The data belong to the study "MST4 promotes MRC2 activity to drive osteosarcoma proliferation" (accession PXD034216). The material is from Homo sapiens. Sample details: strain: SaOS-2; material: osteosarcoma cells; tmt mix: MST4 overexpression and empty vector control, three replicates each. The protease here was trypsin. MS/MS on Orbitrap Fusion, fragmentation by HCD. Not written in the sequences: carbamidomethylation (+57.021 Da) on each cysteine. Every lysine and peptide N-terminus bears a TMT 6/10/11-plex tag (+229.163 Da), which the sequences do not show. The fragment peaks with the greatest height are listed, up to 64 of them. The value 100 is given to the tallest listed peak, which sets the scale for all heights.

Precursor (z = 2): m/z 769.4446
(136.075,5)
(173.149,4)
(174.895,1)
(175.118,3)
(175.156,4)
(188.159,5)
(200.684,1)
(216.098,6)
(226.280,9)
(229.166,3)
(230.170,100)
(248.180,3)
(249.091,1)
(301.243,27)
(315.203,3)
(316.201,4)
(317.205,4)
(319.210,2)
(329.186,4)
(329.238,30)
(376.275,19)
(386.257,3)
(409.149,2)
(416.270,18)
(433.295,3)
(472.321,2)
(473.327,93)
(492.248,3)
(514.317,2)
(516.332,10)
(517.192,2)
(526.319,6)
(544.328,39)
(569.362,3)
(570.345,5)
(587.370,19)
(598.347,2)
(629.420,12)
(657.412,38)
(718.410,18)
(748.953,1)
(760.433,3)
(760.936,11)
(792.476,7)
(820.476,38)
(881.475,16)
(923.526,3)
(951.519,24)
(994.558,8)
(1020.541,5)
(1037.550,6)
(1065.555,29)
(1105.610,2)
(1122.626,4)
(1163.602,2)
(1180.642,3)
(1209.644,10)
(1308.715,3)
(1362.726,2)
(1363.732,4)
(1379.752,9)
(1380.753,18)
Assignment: VSQLYMNPK (0.99)
Calculated monoisotopic mass: 1536.8740 Da | Matched intensity: 83% | Bond coverage: 8 of 8 | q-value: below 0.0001 | Protein match: Glycogen phosphorylase, liver form (PYGL, P06737) | Location: 788-796 | Species: Homo sapiens | Precursor neutral mass: 1536.875 Da | Stretches of unproven order: none
Marked peaks:
ion	m/z
y1+	376.275
y2+	473.327
y3+	587.370
y4+	718.410
y5+	881.475
y6+	994.558
y7+	1122.626
y8+	1209.644
b1+	329.238
b2+	416.270
b3+	544.328
b4+	657.412
b5+	820.476
b6+	951.519
b7+	1065.555
y3-H2O+	569.362
y3-NH3+	570.345
b3-H2O+	526.319
a1+	301.243
a3+	516.332
a4+	629.420
a5+	792.476
a6+	923.526
p-H2O++	760.433
p-NH3++	760.936
internal-SQ	216.098
internal-SQLY	492.248
imm. Y	136.075
whole tag	230.170